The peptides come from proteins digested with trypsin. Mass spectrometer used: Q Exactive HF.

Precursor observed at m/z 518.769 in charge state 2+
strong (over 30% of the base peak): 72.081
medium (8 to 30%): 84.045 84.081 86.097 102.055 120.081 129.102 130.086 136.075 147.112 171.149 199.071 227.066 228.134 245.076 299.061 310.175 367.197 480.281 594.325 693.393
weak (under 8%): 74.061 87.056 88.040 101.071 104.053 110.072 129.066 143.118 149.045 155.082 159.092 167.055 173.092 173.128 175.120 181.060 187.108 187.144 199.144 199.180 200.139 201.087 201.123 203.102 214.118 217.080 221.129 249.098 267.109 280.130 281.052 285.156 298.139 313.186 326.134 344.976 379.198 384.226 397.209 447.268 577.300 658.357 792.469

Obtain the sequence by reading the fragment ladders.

At charge 2+, a precursor m/z of 518.769 gives a neutral mass of 1035.523 Da.

Beginning at water plus a proton (19.018), read the y ions from the C-terminus:
y1 147.112: +128.094 = K
y2 310.175: +163.063 = Y
y3 367.197: +57.022 = G
y4 480.281: +113.084 = L/I
y5 594.325: +114.044 = N
y6 693.393: +99.068 = V
Interval from the last y ion to the full peptide (MH+): 343.14 = a gap of unknown composition

What the steps support is {343.14}VNLGYK; they leave the rest open. Mass does not tell L from I, so L stands for either.

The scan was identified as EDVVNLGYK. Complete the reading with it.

EDV accounts for the 343.14 gap (calc. 343.138).
Whole peptide: calculated 1035.524 Da, measured 1035.523.

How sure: high, 99%
Ion assignments: imm(V) 72.081 | imm(E-H2O) 84.045 | imm(K-NH3) 84.081 | imm(L/I) 86.097 | imm(N) 87.056 | imm(D) 88.040 | a1+ 102.055 | y1-H2O+ 129.102 | y1-NH3+ 130.086 | imm(Y) 136.075 | y1+ 147.112 | internal VV-CO 171.149 | internal VV 199.144 | internal NL-CO 200.139 | internal VN 214.118 | a2+ 217.080 | b2-H2O+ 227.066 | internal NL 228.134 | b2+ 245.076 | internal NLG 285.156 | y2+ 310.175 | internal VVN 313.186 | b3-H2O+ 326.134 | y3+ 367.197 | internal VNLG 384.226 | y4+ 480.281 | y5-NH3+ 577.300 | y5+ 594.325 | y6+ 693.393